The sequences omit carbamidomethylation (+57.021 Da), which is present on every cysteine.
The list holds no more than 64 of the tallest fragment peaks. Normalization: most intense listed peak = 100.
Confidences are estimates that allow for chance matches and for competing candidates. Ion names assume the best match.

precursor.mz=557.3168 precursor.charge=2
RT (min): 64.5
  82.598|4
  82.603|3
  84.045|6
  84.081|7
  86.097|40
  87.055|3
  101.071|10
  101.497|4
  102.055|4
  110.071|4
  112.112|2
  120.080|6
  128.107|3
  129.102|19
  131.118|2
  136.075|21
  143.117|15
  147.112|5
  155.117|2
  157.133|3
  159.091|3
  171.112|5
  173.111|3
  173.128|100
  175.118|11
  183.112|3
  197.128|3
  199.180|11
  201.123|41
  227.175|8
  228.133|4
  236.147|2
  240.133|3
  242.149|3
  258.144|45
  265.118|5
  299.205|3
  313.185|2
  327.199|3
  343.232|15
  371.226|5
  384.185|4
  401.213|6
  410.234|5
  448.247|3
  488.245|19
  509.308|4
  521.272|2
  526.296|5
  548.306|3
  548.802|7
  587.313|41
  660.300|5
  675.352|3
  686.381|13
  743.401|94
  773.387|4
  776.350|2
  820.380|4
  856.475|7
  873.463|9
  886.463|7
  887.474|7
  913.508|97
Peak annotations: 175.12 = y1; 401.21 = y3; 488.25 = y4; 587.31 = y5; 686.38 = y6; 743.40 = y7; 913.51 = y9; 201.12 = b2; 258.14 = b3; 371.23 = b4; 384.19 = y3-NH3; 448.25 = y9-H2O 2+; 183.11 = b2-H2O; 240.13 = b3-H2O; 410.23 = b5-H2O; 509.31 = b6-H2O; 173.13 = a2; 343.23 = a4; 548.31 = p-H2O 2+; 548.80 = p-NH3 2+; 143.12 = internal GI-CO; 171.11 = internal GI; 228.13 = internal GIG; 84.05 = imm. E-H2O; 86.10 = imm. L/I; 102.06 = imm. E
Assignment: TVGIGVVSPER (99%)
PTMs: none | Mass error: +0.1 ppm | Matched intensity: 75% | Bonds covered: 8 of 10 | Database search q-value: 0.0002

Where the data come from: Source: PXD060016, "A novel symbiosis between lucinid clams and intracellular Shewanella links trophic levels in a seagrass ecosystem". Metaproteomic study of gill tissue from the lucinid clam Loripes orbiculatus collected in intertidal seagrass meadows at two sites, characterising the sulfur-oxidizing symbiont and a novel intracellular Shewanella symbiont. Twenty specimens (10 per site) were analysed. Experimental condition: organism: Loripes orbiculatus with symbionts (Candidatus Thiodiazotropha taylori, Shewanella sp.); material: gill tissue; setting: intertidal seagrass sediment. enzyme=trypsin. Run on Q Exactive HF, fragmented with HCD.